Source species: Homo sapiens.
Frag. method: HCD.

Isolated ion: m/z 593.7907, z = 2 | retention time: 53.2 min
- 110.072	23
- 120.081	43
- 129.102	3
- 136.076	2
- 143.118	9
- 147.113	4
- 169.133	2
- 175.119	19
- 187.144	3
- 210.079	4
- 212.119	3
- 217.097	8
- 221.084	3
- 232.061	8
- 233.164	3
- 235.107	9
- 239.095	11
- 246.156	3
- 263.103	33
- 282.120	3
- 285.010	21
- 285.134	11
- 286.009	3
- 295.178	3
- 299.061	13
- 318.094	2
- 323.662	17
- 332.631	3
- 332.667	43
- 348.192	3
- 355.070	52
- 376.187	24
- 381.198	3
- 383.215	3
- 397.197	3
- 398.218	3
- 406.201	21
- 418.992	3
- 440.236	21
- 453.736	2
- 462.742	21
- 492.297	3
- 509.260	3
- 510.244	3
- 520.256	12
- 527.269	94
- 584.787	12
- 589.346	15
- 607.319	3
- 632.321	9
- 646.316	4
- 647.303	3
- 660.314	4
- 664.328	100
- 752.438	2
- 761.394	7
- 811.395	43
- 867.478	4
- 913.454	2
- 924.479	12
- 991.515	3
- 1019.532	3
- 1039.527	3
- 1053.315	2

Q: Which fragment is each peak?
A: 110.072 [imm H], 120.081 [imm F], 175.119 [y1], 235.107 [a2], 246.156 [y2], 263.103 [b2], 282.120 [int(HSG)], 285.134 [int(FH)], 323.662 [y6-H2O^2], 332.667 [y6^2], 348.192 [a3], 376.187 [b3], 383.215 [y3], 397.197 [y7-H2O^2], 398.218 [int(LFH)], 406.201 [y7^2], 440.236 [y4], 453.736 [y8-H2O^2], 462.742 [y8^2], 509.260 [y5-H2O], 510.244 [y5-NH3], 520.256 [y9^2], 527.269 [y5], 584.787 [p-H2O^2], 632.321 [a5], 646.316 [y6-H2O], 647.303 [y6-NH3], 660.314 [b5], 664.328 [y6], 811.395 [y7], 924.479 [y8]

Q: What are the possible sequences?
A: FDLFHSGHAR
Probability correct: 99%

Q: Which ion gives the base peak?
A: At m/z 664.328: y6, corresponding to the last 6 residues (HSGHAR), charge 1+.

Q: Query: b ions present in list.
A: b2, b3 and b5.